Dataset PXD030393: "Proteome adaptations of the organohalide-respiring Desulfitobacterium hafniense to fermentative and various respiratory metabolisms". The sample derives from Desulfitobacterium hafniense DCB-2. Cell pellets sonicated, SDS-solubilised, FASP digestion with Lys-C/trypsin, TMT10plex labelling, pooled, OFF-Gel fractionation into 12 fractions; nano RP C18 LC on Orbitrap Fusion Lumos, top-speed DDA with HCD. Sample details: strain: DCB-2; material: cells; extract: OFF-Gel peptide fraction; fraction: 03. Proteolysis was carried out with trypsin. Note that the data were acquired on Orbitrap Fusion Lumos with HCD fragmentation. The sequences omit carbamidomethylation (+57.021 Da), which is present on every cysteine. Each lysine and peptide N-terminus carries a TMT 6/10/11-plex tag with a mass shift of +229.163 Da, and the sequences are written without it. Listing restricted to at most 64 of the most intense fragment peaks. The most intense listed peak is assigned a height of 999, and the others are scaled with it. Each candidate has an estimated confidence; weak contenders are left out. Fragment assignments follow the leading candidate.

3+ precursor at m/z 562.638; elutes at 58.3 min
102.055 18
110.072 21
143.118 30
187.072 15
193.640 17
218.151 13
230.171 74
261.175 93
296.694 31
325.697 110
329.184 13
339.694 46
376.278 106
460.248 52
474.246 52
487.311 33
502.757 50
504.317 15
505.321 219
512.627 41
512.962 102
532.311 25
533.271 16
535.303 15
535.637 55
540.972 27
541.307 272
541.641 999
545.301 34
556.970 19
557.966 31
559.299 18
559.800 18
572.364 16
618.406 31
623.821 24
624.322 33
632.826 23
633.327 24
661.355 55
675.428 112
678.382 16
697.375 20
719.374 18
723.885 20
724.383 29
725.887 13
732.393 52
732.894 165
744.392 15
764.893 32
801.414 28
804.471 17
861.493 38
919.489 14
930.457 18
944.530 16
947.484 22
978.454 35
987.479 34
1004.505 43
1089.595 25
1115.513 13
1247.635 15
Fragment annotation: 541.307 -> p-CH4SO+++, 505.321 -> y2, 675.428 -> y4, 376.278 -> y1, 230.171 -> cleaved tag, 661.355 -> b3-NH3, 339.694 -> b3++, 1004.505 -> b7-CH4SO, 861.493 -> y6, 487.311 -> y2-H2O, 618.406 -> y3, 532.311 -> b2-NH3, 947.484 -> b6-CH4SO, 102.055 -> Imm-E, 804.471 -> y5, 193.640 -> b1++, 678.382 -> b3, 944.530 -> y7-CH4SO
Peptide matches:
1) RYEM[Oxidation]GEGIEK, probability 99%
Mods: oxidation on M4
Molecular formula: C67[13C]8H122N16[15N]2O23S
Theoretical neutral mass: 1684.8860 Da
Intensity explained: 31%
Bonds covered: 8 of 9
Protein: Elongation factor Ts (tsf, B8FRG4)
Taxon: Desulfitobacterium hafniense
Measured neutral mass: 1684.892 Da
Specificity: one end was not made by the enzyme
Order not shown by the fragments: Y2-E3